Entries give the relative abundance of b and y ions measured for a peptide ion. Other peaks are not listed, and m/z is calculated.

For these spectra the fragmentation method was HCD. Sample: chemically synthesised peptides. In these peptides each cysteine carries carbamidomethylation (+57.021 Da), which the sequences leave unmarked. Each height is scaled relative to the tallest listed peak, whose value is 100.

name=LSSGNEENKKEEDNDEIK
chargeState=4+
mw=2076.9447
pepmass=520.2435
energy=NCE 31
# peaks
655.628   100 [y17(3+)]
626.617   80 [y16(3+)]
260.197   45 [y2]
895.906   42 [y15(2+)]
147.113   34 [y1]
597.606   33 [y15(3+)]
201.123   27 [b2]
745.852   19 [y12(2+)]
810.373   18 [y13(2+)]
867.395   16 [y14(2+)]
618.309   14 [y5]
991.421   12 [y8]
862.379   11 [y7]
681.331   10 [y11(2+)]
733.336   10 [y6]
578.599   9 [y14(3+)]
389.239   8 [y3]
939.422   8 [y16(2+)]
644.620   7 [b17(3+)]
560.262   6 [y9(2+)]
504.266   5 [y4]
624.309   5 [y10(2+)]
673.315   4 [b12(2+)]
909.885   4 [b16(2+)]
1119.516   4 [y9]
831.348   2 [b8]

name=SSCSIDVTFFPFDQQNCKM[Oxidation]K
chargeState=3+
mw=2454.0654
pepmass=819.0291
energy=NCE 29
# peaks
656.295   100 [y10(2+)]
1311.582   85 [y10]
960.935   70 [y15(2+)]
853.887   63 [y13(2+)]
729.829   54 [y11(2+)]
803.363   28 [y12(2+)]
903.421   28 [y14(2+)]
1017.477   28 [y16(2+)]
1060.993   27 [y17(2+)]
952.434   25 [y7]
175.071   22 [b2]
422.134   18 [b4]
335.102   17 [b3]
1458.650   15 [y11]
294.148   13 [y2]
582.274   12 [y4]
1067.461   12 [y8]
696.317   11 [y5]
147.113   9 [y1]
1214.529   8 [y9]
650.245   7 [b6]
1141.008   7 [y18(2+)]
422.243   5 [y3]
824.375   5 [y6]
1605.719   5 [y12]
1706.766   5 [y13]
476.721   4 [y7(2+)]
535.218   4 [b5]
534.234   3 [y8(2+)]
749.313   3 [b7]

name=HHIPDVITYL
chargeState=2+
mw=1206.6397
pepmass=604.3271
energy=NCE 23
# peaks
812.441   100 [b7]
295.165   86 [y2]
913.489   86 [b8]
457.248   66 [b8(2+)]
699.357   35 [b6]
396.213   32 [y3]
388.209   27 [b3]
538.780   21 [b9(2+)]
406.724   18 [b7(2+)]
1076.552   15 [b9]
132.102   10 [y1]
275.125   7 [b2]
600.289   7 [b5]
350.182   6 [b6(2+)]
820.445   6 [y7]
509.297   4 [y4]
933.529   3 [y8]